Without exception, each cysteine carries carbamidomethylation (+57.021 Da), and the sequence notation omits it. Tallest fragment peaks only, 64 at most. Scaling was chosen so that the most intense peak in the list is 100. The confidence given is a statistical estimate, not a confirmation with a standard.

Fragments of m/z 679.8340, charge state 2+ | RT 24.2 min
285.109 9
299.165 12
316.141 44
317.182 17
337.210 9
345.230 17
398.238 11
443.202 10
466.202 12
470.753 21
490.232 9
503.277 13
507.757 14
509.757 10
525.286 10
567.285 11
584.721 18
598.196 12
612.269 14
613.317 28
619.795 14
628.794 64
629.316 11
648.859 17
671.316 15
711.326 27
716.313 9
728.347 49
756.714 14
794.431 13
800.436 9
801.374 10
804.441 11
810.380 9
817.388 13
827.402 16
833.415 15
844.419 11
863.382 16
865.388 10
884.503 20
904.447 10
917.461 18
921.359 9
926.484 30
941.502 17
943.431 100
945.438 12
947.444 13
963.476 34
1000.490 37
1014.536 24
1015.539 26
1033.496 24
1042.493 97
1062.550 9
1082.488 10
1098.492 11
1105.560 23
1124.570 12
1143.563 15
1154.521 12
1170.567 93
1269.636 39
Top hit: DDLVDKEQVQVA (40%)
Peak assignments:
285.109 9 ?
299.165 12 ?
316.141 44 ?
317.182 17 y3
337.210 9 ?
345.230 17 ?
398.238 11 y4-H2O
443.202 10 ?
466.202 12 ?
470.753 21 ?
490.232 9 ?
503.277 13 ?
507.757 14 ?
509.757 10 ?
525.286 10 ?
567.285 11 ?
584.721 18 ?
598.196 12 ?
612.269 14 ?
613.317 28 y11-H2O++
619.795 14 ?
628.794 64 ?
629.316 11 ?
648.859 17 ?
671.316 15 ?
711.326 27 ?
716.313 9 ?
728.347 49 ?
756.714 14 ?
794.431 13 ?
800.436 9 ?
801.374 10 ?
804.441 11 ?
810.380 9 ?
817.388 13 ?
827.402 16 ?
833.415 15 ?
844.419 11 ?
863.382 16 ?
865.388 10 ?
884.503 20 ?
904.447 10 ?
917.461 18 ?
921.359 9 ?
926.484 30 ?
941.502 17 ?
943.431 100 b8
945.438 12 ?
947.444 13 ?
963.476 34 ?
1000.490 37 ?
1014.536 24 ?
1015.539 26 y9
1033.496 24 ?
1042.493 97 b9
1062.550 9 ?
1082.488 10 ?
1098.492 11 ?
1105.560 23 ?
1124.570 12 ?
1143.563 15 ?
1154.521 12 ?
1170.567 93 b10
1269.636 39 b11

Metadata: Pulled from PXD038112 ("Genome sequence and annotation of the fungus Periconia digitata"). This sample is of Periconia digitata origin. Sample details: strain: Y3 (CNCM I-4278); material: mycelium. For digestion, trypsin was used. Measured on timsTOF Pro.